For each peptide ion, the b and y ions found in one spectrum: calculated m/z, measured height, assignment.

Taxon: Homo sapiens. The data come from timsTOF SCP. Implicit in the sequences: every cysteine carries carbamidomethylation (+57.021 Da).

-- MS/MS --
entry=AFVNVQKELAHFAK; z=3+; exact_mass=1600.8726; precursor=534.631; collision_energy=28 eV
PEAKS
(692.872,999) b(12)++; (536.301,952) y(9)++; (692.391,933) y(12)++; (585.835,782) y(10)++
(642.857,669) y(11)++; (765.925,603) y(13)++; (502.277,490) y(4); (619.338,452) b(11)++
(432.224,405) b(4); (815.441,396) y(7); (916.489,368) b(8); (686.398,264) y(6)
(318.181,245) b(3); (365.218,217) y(3); (573.314,189) y(5); (1071.595,85) y(9)

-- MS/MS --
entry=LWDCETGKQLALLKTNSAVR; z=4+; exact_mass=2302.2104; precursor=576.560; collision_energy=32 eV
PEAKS
(388.225,999) y(7)++; (546.299,699) y(5); (432.257,644) y(4); (1002.531,633) y(18)++
(647.347,566) y(6); (775.442,555) y(7); (501.309,500) y(9)++; (345.224,411) y(3)
(888.526,111) y(8)

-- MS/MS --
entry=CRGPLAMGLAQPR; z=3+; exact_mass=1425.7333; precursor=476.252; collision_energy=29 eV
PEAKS
(471.267,999) y(4); (584.352,890) y(5); (641.373,796) y(6); (843.451,624) y(8)
(655.334,609) b(6); (584.297,390) b(5)

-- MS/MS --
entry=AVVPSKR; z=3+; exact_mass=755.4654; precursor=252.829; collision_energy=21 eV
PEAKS
(244.153,999) y(4)++; (390.246,967) y(3); (487.299,826) y(4); (586.367,186) y(5)
(303.214,58) y(2)

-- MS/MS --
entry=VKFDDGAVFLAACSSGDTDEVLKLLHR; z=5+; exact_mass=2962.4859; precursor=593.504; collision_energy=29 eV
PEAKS
(741.899,999) y(13)++; (331.661,959) b(6)++; (936.468,920) y(17)++; (425.262,841) y(3)
(617.827,831) b(12)++; (612.359,781) y(10)++; (698.383,781) y(12)++; (785.415,781) y(14)++
(490.248,722) b(9)++; (900.949,692) y(16)++; (666.441,653) y(5); (1234.647,554) b(12)
(662.314,534) b(6); (669.872,514) y(11)++; (733.352,504) b(7); (375.239,475) b(3)
(779.525,465) y(6); (832.420,465) b(8); (865.431,435) y(15)++; (979.488,415) b(9)
(538.346,396) y(4); (582.308,346) b(11)++; (878.593,89) y(7)

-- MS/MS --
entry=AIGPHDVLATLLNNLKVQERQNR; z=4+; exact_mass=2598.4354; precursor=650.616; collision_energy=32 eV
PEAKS
(699.882,999) y(11)++; (756.424,917) y(12)++; (488.267,820) b(10)++; (585.839,806) y(9)++
(529.297,744) y(8)++; (437.743,606) b(9)++; (642.860,565) y(10)++; (863.490,565) y(14)++
(899.008,517) y(15)++; (812.966,510) y(13)++; (339.203,434) b(4); (1062.598,434) y(18)++
(417.220,393) y(3); (715.394,372) b(14)++; (544.809,365) b(11)++; (690.357,358) b(7)
(591.289,303) b(6); (702.364,289) y(5); (874.478,138) b(9); (929.491,124) y(7)
(803.441,62) b(8)

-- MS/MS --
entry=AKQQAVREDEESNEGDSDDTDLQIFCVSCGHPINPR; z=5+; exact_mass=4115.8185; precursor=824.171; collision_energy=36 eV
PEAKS
(596.352,999) y(5); (893.896,719) b(16)++; (778.877,629) y(13)++; (386.215,584) y(3)
(298.679,539) y(5)++; (648.800,483) y(11)++; (743.350,471) b(13)++; (642.813,449) b(11)++
(807.871,421) b(14)++; (1217.018,410) b(22)++; (568.785,404) y(10)++; (519.251,393) y(9)++
(842.906,370) y(14)++; (790.432,337) y(7); (733.410,326) y(6); (272.172,298) y(2)
(722.335,286) y(12)++; (937.412,286) b(17)++; (1136.563,281) y(10); (328.198,270) b(3)
(686.329,270) b(12)++; (1007.485,270) y(17)++; (499.299,264) y(4); (1160.476,230) b(21)++
(1026.533,213) b(9); (527.294,191) b(5); (956.961,191) y(16)++; (836.382,140) b(15)++
(475.735,135) y(8)++; (1037.495,118) y(9); (782.463,112) b(7); (1281.047,112) b(23)++
(950.463,101) y(8); (1102.962,62) b(20)++

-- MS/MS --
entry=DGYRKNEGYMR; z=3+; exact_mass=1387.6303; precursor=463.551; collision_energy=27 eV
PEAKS
(367.683,999) b(6)++; (526.244,679) y(4); (637.309,679) y(10)++; (306.159,648) y(2)
(235.115,549) y(3)++; (527.267,526) y(8)++; (469.223,519) y(3); (608.798,519) y(9)++
(620.315,381) b(5); (734.358,381) b(6); (449.216,366) y(7)++; (492.220,305) b(4)
(769.330,282) y(6); (655.287,259) y(5); (460.715,244) b(8)++

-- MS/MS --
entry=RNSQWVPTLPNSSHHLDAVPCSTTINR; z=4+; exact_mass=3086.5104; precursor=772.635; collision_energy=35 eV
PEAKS
(474.732,999) y(8)++; (386.198,491) b(6)++; (771.390,484) b(6); (672.321,476) b(5)
(336.664,432) b(5)++; (691.373,432) y(6); (271.151,317) b(2); (1021.004,290) b(18)++
(485.249,281) b(8)++; (358.183,278) b(3); (486.242,270) b(4); (871.430,238) b(15)++
(524.266,214) y(9)++; (604.341,186) y(5); (948.457,186) y(8); (503.294,166) y(4)
(1003.479,147) y(18)++; (402.246,143) y(3); (1070.538,139) b(19)++; (851.404,135) y(7)
(1082.574,131) b(9); (969.490,111) b(8); (1208.605,95) y(22)++; (1047.525,75) y(9)

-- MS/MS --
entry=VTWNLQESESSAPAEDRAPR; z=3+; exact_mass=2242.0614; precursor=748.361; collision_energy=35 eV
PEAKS
(643.310,999) y(12)++; (871.919,802) y(16)++; (686.826,772) y(13)++; (815.377,772) y(15)++
(456.238,749) y(8)++; (307.672,620) y(5)++; (1021.980,605) y(18)++; (614.330,515) b(5)
(501.246,477) b(4); (928.940,454) y(17)++; (372.193,409) y(6)++; (499.310,409) y(4)
(578.789,356) y(11)++; (742.388,340) b(6); (751.348,318) y(14)++; (387.203,265) b(3)
(535.273,159) y(10)++; (1072.504,159) y(19)++; (614.337,68) y(5)

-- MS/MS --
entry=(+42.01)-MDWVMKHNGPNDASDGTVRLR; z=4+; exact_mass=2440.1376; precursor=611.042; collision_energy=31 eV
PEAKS
(351.224,999) y(6)++; (475.165,549) b(3); (736.366,507) y(14)++; (487.773,478) y(9)++
(701.442,404) y(6); (289.085,390) b(2); (679.345,390) y(13)++; (602.307,361) y(11)++
(574.233,319) b(4); (542.739,301) b(8)++; (452.254,290) y(8)++; (543.373,283) y(4)
(571.250,269) b(9)++; (650.834,259) y(12)++; (288.203,188) y(2); (868.943,188) y(16)++
(833.368,184) b(6); (545.286,163) y(10)++; (804.896,163) y(15)++; (903.501,106) y(8)
(899.370,67) b(16)++; (816.469,42) y(7)